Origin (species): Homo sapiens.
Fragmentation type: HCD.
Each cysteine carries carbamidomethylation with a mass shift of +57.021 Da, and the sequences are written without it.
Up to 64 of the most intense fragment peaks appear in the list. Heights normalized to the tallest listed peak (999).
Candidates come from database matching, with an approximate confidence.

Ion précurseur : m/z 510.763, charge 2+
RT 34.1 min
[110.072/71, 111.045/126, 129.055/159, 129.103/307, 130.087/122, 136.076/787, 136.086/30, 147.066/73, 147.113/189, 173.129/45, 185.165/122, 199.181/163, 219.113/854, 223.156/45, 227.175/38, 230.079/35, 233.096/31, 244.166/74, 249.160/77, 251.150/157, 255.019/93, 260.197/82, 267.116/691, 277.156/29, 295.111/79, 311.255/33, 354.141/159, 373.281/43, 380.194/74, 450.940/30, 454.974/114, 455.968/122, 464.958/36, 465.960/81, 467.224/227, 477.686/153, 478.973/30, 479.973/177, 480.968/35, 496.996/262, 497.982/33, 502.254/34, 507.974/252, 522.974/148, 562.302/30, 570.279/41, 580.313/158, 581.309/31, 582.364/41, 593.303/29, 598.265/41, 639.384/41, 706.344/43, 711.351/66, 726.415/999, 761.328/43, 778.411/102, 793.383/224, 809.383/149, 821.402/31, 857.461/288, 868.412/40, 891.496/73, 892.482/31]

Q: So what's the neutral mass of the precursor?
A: Taking the proton mass 1.00728 off the m/z and then multiplying by 2 gives 1019.511 Da.

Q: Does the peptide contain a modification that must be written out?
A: The answer is no.

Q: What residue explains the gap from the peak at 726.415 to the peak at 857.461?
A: Delta = 131.046; match: methionine (M) (residue mass 131.040).

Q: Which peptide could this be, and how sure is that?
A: YMSEHLLK
Certainty: confident
Other contenders: -

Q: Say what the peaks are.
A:
110.072	imm. H
129.103	y1-H2O
130.087	y1-NH3
136.076	imm. Y
147.113	y1
260.197	y2
267.116	a2
295.111	b2
354.141	internal SEH
373.281	y3
380.194	internal EHL
467.224	internal SEHL
502.254	p-NH3++
639.384	y5
726.415	y6
761.328	b6
857.461	y7